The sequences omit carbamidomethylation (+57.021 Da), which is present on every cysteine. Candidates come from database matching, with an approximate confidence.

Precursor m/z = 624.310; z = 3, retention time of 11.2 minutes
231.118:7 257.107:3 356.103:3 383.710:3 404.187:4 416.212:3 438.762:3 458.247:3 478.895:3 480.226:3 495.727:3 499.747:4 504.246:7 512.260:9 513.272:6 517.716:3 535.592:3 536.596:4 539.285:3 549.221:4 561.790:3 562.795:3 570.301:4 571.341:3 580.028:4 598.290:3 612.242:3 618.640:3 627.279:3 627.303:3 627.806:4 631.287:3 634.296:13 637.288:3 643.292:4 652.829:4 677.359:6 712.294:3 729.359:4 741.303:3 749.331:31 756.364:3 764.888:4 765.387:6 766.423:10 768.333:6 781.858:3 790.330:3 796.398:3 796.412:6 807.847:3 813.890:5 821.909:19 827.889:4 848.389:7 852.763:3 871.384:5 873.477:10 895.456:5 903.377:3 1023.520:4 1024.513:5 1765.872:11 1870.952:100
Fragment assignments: b7²⁺ = 383.710 | y9-NH3²⁺ = 480.226 | b9²⁺ = 512.260 | b10²⁺ = 561.790 | b5 = 570.301 | p-NH3³⁺ = 618.640 | y6 = 634.296 | y13²⁺ = 729.359 | y7 = 749.331 | y14-NH3²⁺ = 756.364 | y14²⁺ = 764.888 | y14²⁺ iso1 = 765.387 | b7 = 766.423 | y15²⁺ = 821.909 | y8 = 848.389 | b8 = 895.456 | b9 = 1023.520
Sequences that fit: {"DLNARPVEQVDGTAEEK": "firm"}
Calculated mass: 1869.9068 Da; Bond coverage: 9 of 16; Species: Akkermansia muciniphila; Neutral mass: 1869.908 Da

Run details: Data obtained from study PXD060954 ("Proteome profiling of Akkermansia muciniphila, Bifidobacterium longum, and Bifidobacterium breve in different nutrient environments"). Taxon: Akkermansia muciniphila ATCC BAA-835. enzyme=trypsin. Which instrument? timsTOF Pro.